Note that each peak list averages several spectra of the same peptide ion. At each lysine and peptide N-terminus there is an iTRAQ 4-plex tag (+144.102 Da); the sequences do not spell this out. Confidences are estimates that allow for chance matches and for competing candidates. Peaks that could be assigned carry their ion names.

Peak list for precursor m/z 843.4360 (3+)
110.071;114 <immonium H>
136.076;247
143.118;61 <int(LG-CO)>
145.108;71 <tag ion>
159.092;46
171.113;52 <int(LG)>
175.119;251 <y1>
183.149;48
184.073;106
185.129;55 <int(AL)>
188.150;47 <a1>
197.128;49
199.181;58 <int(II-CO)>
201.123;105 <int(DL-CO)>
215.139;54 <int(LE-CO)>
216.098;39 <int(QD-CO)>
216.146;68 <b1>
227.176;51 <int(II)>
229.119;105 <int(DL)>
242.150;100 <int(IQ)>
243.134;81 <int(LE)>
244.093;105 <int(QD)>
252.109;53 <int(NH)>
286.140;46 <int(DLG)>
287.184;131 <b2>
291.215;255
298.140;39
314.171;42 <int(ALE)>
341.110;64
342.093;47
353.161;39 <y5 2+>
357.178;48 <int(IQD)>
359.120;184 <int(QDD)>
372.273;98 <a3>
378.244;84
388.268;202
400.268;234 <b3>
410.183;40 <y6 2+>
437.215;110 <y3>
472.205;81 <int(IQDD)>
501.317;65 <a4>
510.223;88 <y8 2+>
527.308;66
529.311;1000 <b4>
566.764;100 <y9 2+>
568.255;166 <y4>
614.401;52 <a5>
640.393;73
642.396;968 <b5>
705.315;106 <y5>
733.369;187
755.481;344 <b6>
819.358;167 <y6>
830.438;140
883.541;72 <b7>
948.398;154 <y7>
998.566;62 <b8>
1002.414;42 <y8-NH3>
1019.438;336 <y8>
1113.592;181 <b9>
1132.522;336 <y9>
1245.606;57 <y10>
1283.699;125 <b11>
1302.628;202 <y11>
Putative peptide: AALEIIQDDLGILAENHMFDR (prob. 99%)
Mods: only the fixed ones
Calculated monoisotopic mass: 2527.2863 Da
Share of listed intensity explained: 81%
Bonds covered: 19 of 20

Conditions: The sample analysed here came from Plasmodium falciparum. Fragmented using HCD.